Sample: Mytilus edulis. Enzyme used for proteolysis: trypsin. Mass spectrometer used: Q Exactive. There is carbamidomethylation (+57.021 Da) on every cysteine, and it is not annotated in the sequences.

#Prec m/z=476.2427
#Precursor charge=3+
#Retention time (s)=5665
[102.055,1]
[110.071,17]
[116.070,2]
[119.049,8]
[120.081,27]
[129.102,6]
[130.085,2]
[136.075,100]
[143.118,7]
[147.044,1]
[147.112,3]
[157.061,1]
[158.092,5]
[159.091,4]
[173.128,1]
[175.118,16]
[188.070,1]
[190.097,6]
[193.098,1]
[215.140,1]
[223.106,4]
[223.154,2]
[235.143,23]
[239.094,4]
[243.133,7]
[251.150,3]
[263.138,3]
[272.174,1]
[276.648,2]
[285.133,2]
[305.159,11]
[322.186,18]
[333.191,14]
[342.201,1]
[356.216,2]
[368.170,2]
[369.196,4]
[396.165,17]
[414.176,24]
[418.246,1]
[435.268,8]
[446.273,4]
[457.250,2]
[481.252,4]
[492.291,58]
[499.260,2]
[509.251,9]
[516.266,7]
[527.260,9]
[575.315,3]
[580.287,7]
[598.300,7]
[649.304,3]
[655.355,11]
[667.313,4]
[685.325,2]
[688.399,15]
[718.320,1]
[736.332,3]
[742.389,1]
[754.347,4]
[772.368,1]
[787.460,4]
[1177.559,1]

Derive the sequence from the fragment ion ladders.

The uncharged mass of the precursor at m/z 476.2427 (3+) is 1425.706 Da.

Series: y; read from: C-terminus; start: water plus a proton (19.018):
y1 175.118: +156.100 = R
y2 322.186: +147.068 = F
y3 435.268: +113.082 = L/I
y4 492.291: +57.023 = G
y5 655.355: +163.064 = Y
y6 742.389: +87.034 = S
Between the last y ion and the whole peptide (MH+): 684.32 = an unread stretch

Here is the b series, read from the N-terminus and starting from a proton (1.007):
b? 414.176: +413.169 = an unread stretch
b? 527.260: +113.084 = L/I
b? 598.300: +71.040 = A
b? 685.325: +87.025 = S

These singly charged ions give only part of the sequence: {413.169}LASSYGLFR. L = Leu or Ile.

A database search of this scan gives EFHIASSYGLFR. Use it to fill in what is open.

413.169 = EFH (calculated 413.170)
The whole peptide comes to 1425.704 Da, against 1425.706 measured.

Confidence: almost certain, 99%
Interpreted peaks:
136.075,imm(Y)
492.291,y4+
120.081,imm(F)
414.176,b3+
322.186,y2+
396.165,b3-H2O+
110.071,imm(H)
175.118,y1+
655.355,y5+
305.159,y2-NH3+
509.251,b4-H2O+
527.260,b4+
435.268,y3+
580.287,b5-H2O+
598.300,b5+
158.092,y1-NH3+
667.313,b6-H2O+
754.347,b7-H2O+
251.150,int HI
223.154,int HI-CO
685.325,b6+
285.133,int FH
742.389,y6+
102.055,a1+
418.246,y3-NH3+